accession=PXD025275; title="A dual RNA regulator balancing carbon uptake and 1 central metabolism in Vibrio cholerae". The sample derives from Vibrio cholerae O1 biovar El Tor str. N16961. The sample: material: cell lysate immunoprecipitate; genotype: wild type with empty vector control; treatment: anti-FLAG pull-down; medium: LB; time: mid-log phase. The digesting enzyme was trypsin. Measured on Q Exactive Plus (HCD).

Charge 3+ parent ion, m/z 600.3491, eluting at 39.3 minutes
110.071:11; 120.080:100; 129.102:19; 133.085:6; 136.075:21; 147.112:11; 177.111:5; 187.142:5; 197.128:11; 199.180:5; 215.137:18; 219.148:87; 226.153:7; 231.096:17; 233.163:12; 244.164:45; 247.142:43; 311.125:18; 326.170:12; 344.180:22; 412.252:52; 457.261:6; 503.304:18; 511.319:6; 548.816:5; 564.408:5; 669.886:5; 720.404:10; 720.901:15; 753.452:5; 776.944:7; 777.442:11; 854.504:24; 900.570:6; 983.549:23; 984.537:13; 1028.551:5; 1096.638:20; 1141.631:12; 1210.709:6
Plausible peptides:
1) VFLTELLETNKVPAPK (99%)
Modified residues: none
Elemental formula: C84H139N19O24
Monoisotopic mass: 1798.0240 Da
Cleavages seen: 11 of 15
Annotated peaks:
120.080,immonium F
129.102,y1-18
147.112,y1
187.142,internal-LT-28
197.128,internal-VP
215.137,internal-LT
219.148,a2
226.153,y2-18
231.096,internal-TE
244.164,y2
247.142,b2
326.170,internal-LTE-18
344.180,internal-LTE
412.252,y4
457.261,internal-LTEL
511.319,y5
548.816,y10^2
669.886,y12^2
720.404,y13^2
720.901,y13^2+i
753.452,y7
776.944,y14^2
777.442,y14^2+i
854.504,y8
983.549,y9
1028.551,b9-18
1096.638,y10